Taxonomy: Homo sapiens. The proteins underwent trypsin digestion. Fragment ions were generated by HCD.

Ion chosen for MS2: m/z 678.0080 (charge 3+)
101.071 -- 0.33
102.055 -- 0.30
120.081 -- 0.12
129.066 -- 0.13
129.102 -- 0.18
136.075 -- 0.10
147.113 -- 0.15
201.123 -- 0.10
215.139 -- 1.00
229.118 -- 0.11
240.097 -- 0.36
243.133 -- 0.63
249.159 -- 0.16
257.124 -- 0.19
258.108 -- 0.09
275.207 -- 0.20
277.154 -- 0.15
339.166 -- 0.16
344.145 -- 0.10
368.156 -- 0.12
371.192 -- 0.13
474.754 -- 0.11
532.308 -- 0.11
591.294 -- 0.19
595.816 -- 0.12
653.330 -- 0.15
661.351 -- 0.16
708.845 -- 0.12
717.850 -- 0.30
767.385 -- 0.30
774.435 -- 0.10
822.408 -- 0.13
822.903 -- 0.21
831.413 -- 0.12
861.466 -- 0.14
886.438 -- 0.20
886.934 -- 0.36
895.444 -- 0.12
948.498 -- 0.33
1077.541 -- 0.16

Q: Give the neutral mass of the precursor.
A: Mass (neutral) 2031.002 Da, computed as (m/z − 1.00728) × 3.

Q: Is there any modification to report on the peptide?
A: The answer is no.

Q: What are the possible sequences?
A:
1. LEQQVEDLESSLEQEKK, very strong, 99%

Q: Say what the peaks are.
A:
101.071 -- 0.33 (imm. Q)
102.055 -- 0.30 (imm. E)
120.081 -- 0.12 (unknown)
129.066 -- 0.13 (unknown)
129.102 -- 0.18 (y1-H2O)
136.075 -- 0.10 (unknown)
147.113 -- 0.15 (y1)
201.123 -- 0.10 (internal SL)
215.139 -- 1.00 (a2)
229.118 -- 0.11 (internal VE)
240.097 -- 0.36 (internal EQ-H2O)
243.133 -- 0.63 (b2)
249.159 -- 0.16 (unknown)
257.124 -- 0.19 (internal QQ)
258.108 -- 0.09 (internal EQ)
275.207 -- 0.20 (y2)
277.154 -- 0.15 (unknown)
339.166 -- 0.16 (unknown)
344.145 -- 0.10 (internal VED)
368.156 -- 0.12 (unknown)
371.192 -- 0.13 (b3)
474.754 -- 0.11 (y8++)
532.308 -- 0.11 (y4)
591.294 -- 0.19 (unknown)
595.816 -- 0.12 (y10++)
653.330 -- 0.15 (y11++)
661.351 -- 0.16 (y5)
708.845 -- 0.12 (y12-H2O++)
717.850 -- 0.30 (y12++)
767.385 -- 0.30 (y13++)
774.435 -- 0.10 (y6)
822.408 -- 0.13 (y14-H2O++)
822.903 -- 0.21 (y14-NH3++)
831.413 -- 0.12 (y14++)
861.466 -- 0.14 (y7)
886.438 -- 0.20 (y15-H2O++)
886.934 -- 0.36 (y15-NH3++)
895.444 -- 0.12 (y15++)
948.498 -- 0.33 (y8)
1077.541 -- 0.16 (y9)